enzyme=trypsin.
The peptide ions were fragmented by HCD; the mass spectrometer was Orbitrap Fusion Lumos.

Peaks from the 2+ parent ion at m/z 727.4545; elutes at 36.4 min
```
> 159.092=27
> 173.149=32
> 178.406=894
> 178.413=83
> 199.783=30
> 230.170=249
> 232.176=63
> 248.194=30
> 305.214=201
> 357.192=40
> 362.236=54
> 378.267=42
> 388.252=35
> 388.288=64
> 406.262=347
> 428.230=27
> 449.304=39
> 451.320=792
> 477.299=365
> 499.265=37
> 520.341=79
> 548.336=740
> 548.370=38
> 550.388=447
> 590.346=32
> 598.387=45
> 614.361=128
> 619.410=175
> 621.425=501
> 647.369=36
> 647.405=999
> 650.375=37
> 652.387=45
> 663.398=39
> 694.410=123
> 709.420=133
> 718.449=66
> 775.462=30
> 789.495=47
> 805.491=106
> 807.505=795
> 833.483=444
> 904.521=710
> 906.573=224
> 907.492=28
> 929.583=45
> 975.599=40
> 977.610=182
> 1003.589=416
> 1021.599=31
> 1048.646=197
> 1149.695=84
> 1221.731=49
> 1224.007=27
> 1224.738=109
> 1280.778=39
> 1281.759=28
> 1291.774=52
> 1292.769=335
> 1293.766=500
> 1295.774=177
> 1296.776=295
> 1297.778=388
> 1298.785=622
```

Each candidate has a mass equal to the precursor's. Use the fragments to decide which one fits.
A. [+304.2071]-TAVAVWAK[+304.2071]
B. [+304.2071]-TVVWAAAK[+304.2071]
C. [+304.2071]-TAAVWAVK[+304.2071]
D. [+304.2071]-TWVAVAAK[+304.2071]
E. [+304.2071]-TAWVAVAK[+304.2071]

C
Match counts for b and y ions: 8 for A, 4 for B, 14 for C, 4 for D and 8 for E.

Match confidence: confident, 99%
Ions assigned: 159.092: imm(W); 305.214: intact tag; 357.192: internal AVW; 378.267: a1+; 406.262: b1+; 428.230: internal AAVW; 449.304: a2+; 451.320: y1+; 477.299: b2+; 520.341: a3+; 548.336: b3+; 550.388: y2+; 619.410: a4+; 621.425: y3+; 647.405: b4+; 718.449: precursor-H2O++; 789.495: y4-H2O+; 805.491: a5+; 807.505: y4+; 833.483: b5+; 904.521: b6+; 906.573: y5+; 975.599: a7+; 977.610: y6+; 1003.589: b7+; 1048.646: y7+